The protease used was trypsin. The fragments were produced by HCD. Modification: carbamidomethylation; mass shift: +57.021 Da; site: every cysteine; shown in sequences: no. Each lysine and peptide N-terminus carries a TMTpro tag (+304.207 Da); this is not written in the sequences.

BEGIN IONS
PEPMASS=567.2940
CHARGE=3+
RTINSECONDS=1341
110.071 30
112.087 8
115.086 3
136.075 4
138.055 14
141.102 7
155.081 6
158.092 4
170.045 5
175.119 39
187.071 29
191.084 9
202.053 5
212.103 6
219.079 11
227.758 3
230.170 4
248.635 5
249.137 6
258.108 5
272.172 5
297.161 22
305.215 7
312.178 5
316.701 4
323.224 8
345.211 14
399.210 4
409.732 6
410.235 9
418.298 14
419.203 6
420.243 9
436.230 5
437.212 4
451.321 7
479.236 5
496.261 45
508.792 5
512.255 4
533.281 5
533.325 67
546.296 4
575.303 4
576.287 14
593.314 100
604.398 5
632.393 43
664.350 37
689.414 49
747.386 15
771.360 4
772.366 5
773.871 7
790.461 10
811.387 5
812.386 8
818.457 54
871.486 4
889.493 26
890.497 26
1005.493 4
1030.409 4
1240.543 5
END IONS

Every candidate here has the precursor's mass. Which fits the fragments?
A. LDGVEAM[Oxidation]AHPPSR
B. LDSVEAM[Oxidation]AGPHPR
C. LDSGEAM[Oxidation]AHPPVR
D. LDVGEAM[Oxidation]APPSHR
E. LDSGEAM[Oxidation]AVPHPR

Final answer: D, LDVGEAM[Oxidation]APPSHR. Per candidate, the matched b and y ions number 10 for A, 4 for B, 4 for C, 15 for D and 5 for E.

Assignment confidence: confident
Matched peaks:
- imm H, 110.07
- imm R-NH3, 112.09
- y1-NH3, 158.09
- y1, 175.12
- int GE, 187.07
- int AM[Oxidation]-CO, 191.08
- int AM[Oxidation], 219.08
- y4(2+), 248.64
- int GEA, 258.11
- y5(2+), 297.16
- tag ion, 305.22
- y2, 312.18
- y3, 399.21
- b1, 418.30
- int PPSH, 419.20
- y4-NH3, 479.24
- y4, 496.26
- b2, 533.33
- y5-H2O, 575.30
- y5-NH3, 576.29
- y5, 593.31
- a3, 604.40
- b3, 632.39
- y6, 664.35
- b4, 689.41
- y7-CH4SO, 747.39
- a5, 790.46
- y7, 811.39
- b5, 818.46
- b6-H2O, 871.49
- b6, 889.49
- b6 13C, 890.50